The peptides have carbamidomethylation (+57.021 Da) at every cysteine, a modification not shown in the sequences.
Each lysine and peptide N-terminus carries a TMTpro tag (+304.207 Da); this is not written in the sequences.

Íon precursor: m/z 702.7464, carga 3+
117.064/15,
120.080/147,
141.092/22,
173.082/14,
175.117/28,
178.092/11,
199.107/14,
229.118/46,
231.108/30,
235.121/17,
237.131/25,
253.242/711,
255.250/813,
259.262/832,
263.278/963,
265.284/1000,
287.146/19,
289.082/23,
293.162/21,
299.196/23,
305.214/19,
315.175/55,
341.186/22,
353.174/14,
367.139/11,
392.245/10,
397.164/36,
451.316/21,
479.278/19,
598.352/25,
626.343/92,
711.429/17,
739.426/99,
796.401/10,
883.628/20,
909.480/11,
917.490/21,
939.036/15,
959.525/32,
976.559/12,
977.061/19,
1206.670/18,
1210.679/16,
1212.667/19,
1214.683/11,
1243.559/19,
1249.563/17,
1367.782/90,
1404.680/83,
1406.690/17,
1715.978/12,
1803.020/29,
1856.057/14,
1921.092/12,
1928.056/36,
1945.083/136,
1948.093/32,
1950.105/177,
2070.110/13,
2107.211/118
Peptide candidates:
1. SSFLPEEEKK (0.90)
Chemical formula: C77[13C]21H159N15[15N]6O28
Calculated monoisotopic mass: 2105.2190 Da
Mass error: -0.8 ppm
Taxon: Cricetulus griseus
Assigned peaks: y(1) = 451.316, y(2) = 883.628, y(6) = 1367.782, b(1) = 392.245, b(2) = 479.278, b(3) = 626.343, b(4) = 739.426, a(3) = 598.352, a(4) = 711.429, imm. F = 120.080, tag ion = 305.214

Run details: Biological source: Cricetulus griseus. Conditions of this sample: run type: fraction series; strain: CHO-K1 GS; material: cells; extract: tryptic peptides, high pH reversed-phase fraction; fraction: fraction 3. The sample was digested using trypsin. Data were collected on timsTOF Pro.